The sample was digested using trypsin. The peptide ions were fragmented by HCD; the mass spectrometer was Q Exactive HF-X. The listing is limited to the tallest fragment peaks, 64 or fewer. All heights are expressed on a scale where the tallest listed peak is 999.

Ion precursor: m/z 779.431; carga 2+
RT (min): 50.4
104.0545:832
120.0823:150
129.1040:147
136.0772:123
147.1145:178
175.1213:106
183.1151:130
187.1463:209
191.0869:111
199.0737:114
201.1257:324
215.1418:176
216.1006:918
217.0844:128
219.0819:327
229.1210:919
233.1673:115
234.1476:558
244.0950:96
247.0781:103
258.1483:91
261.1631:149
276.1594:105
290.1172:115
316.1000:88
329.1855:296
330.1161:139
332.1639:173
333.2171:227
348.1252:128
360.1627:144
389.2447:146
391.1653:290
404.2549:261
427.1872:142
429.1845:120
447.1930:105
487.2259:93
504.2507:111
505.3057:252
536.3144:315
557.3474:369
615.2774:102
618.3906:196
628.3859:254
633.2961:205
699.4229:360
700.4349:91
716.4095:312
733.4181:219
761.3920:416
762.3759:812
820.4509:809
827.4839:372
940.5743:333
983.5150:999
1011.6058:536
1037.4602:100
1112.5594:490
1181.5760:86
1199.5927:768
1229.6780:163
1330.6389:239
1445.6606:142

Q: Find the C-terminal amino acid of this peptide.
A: Arginine [R].

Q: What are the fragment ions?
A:
- 175.12: y1+
- 557.35: y5+
- 628.39: y6+
- 699.42: y7+
- 827.48: y8+
- 940.57: y9+
- 1011.61: y10+
- 1229.68: y11+
- 216.10: b2+
- 329.19: b3+
- 199.07: b2-NH3+
- 983.52: b9-H2O+

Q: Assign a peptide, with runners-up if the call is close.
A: SQIW[Dioxidation]ALQAAPTALR, 0.90

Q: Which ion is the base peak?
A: The annotation at m/z 983.5150 is b9-H2O+, which stands for the first 9 residues (SQIWALQAA), charge 1+ after loss of water.